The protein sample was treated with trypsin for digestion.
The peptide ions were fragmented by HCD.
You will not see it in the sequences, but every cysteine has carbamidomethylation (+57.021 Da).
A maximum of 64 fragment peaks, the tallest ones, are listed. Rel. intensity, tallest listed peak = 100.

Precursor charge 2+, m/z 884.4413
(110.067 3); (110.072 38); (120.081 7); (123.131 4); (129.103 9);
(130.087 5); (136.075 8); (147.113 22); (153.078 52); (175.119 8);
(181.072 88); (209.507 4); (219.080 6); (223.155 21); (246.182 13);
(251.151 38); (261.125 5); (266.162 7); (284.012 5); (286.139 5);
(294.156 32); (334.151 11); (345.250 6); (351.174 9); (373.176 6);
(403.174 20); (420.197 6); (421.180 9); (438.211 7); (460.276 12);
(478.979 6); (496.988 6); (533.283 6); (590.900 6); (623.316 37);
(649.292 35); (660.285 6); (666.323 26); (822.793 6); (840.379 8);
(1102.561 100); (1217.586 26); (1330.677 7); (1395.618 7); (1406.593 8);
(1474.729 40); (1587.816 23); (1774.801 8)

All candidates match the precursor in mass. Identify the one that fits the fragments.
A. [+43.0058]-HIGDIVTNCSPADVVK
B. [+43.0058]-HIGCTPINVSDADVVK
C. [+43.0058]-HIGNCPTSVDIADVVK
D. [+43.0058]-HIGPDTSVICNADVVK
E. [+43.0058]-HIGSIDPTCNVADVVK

Best fit: E
Series b and y, matched ions: 10 for A, 9 for B, 9 for C, 9 for D and 14 for E.

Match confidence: 0.99
Assigned peaks:
* 1102.561 = y10
* 181.072 = b1
* 153.078 = a1
* 1474.729 = y14
* 110.072 = H immonium
* 294.156 = b2
* 1217.586 = y11
* 666.323 = b6
* 1587.816 = y15
* 147.113 = y1
* 246.182 = y2
* 460.276 = y4
* 129.103 = y1-H2O
* 351.174 = b3
* 1406.593 = b13-NH3
* 1330.677 = y12
* 266.162 = a2
* 438.211 = b4
* 533.283 = b5-H2O
* 420.197 = b4-H2O
* 345.250 = y3
* 286.139 = VAD internal
* 130.087 = y1-NH3